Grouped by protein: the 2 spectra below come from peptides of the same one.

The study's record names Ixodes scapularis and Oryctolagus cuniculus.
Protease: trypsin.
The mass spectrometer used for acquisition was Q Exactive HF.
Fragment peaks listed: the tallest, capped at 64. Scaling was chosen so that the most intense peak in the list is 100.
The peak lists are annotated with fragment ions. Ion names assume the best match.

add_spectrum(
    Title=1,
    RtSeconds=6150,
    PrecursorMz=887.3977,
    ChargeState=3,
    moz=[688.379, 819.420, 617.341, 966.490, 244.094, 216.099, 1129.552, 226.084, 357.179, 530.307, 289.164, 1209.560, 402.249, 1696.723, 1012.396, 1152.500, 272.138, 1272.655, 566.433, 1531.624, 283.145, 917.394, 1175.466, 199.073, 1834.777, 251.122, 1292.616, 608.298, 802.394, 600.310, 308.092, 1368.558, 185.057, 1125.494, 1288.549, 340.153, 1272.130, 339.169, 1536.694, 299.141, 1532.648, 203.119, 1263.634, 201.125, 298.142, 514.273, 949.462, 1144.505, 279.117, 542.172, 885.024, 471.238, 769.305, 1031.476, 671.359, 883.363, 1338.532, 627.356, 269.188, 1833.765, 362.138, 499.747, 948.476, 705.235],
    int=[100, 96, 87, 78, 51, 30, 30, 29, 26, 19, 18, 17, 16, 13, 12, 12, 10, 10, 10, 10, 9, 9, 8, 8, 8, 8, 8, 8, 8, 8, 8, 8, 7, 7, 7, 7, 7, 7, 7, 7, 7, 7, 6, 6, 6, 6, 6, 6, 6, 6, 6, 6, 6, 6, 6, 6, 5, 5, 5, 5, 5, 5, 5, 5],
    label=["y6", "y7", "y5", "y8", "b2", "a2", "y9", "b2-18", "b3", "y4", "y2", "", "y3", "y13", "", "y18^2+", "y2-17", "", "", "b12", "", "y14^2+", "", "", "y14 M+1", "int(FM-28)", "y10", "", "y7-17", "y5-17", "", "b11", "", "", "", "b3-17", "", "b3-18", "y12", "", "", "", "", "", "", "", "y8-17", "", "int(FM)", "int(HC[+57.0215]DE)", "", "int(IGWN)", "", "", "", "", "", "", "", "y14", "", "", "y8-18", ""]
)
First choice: NEIGWNIHC[+57.0215]DEYYFMASQLNR, probability 99%

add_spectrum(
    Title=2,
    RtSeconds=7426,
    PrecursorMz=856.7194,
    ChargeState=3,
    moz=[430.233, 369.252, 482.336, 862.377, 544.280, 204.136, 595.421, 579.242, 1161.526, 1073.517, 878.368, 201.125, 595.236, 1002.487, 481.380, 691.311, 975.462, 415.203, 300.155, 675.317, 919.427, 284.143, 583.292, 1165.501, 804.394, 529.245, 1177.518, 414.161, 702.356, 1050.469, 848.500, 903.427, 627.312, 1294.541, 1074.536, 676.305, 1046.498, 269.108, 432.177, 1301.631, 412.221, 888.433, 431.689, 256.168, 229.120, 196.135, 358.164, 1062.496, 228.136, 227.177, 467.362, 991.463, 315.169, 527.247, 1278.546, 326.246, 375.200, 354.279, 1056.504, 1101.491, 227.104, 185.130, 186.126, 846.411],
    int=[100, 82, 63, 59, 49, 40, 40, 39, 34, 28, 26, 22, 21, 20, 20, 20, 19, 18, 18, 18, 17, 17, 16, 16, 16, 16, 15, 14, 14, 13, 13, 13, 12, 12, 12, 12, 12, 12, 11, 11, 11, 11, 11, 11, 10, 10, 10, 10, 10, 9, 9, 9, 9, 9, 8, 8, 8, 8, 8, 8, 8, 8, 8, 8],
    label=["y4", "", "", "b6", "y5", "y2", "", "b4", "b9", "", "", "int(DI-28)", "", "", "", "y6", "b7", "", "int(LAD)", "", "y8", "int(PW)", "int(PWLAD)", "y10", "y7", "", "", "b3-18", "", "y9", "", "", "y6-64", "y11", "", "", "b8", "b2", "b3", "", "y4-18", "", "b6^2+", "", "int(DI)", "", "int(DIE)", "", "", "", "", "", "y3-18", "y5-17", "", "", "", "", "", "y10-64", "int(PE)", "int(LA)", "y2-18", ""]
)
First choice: HMYFPWLADIEDMDIM[+15.9949]NPEGK, probability 95%; or HMYFPWLADIEDM[+15.9949]DIMNPEGK, probability 5%
These differ only in where the modification sits.

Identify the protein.
Putative vitellogenin-1 (A0A4D5RFE2, Ixodes scapularis).

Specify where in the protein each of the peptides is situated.
NEIGWNIHCDEYYFMASQLNR (825-845), HMYFPWLADIEDMDIMNPEGK (872-892).

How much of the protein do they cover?
42 of the 1244 residues, or 3%.